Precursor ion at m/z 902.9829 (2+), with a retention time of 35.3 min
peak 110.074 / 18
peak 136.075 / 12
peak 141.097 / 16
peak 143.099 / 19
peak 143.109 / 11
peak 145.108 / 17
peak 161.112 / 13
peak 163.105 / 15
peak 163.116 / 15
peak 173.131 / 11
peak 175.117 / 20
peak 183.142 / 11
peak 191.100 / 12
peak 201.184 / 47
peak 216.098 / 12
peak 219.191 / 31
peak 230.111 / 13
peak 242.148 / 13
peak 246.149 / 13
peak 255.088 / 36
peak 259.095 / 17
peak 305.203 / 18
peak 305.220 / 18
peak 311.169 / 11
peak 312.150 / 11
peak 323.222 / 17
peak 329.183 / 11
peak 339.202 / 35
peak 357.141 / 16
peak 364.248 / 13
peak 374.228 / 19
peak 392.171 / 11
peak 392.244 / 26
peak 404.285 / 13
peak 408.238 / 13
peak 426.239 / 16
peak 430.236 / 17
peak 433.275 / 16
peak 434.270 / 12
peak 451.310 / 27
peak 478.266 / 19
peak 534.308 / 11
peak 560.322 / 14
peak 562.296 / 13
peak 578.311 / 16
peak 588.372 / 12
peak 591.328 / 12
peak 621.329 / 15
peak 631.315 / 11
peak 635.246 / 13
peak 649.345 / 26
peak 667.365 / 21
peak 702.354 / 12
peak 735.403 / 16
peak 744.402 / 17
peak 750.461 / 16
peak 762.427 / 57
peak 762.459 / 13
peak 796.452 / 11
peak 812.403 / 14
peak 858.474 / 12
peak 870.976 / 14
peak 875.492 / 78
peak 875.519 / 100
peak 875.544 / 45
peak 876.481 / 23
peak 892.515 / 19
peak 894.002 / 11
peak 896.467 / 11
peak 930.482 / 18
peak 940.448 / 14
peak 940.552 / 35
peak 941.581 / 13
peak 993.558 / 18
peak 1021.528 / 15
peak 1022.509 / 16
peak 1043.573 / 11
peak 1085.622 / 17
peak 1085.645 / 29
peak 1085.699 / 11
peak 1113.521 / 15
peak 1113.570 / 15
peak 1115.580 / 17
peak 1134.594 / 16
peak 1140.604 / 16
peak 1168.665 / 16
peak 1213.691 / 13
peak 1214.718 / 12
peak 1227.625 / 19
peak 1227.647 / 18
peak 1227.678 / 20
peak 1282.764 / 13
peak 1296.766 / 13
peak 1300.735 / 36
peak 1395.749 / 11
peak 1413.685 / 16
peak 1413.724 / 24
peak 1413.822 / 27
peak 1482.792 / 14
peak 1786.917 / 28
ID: (itraq8)-SWSFTSTLITTTR
Certainty: 80%
Measured neutral mass: 1803.951 Da
Fragment ions: 875.49 = y8-NH3, 392.24 = b1, 1413.72 = y12, 175.12 = y1, 892.52 = y8, 478.27 = y4, 1227.65 = y11, 993.56 = y9, 1140.60 = y10, 560.32 = b2-H2O, 364.25 = a1, 562.30 = y10-NH3++, 1395.75 = y12-H2O, 894.00 = prec-H2O++
Likely also present: (itraq8)-QESILPLQSLQTGS (2+), giving 649.35 = b3, 762.43 = b4, 930.48 = y9, 1043.57 = y10, 1085.65 = b7, 1300.74 = b9, 1413.82 = b10

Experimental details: The sample under study is from Arachis hypogaea. The digesting enzyme was trypsin. Mass spectrometer used: TripleTOF 5600.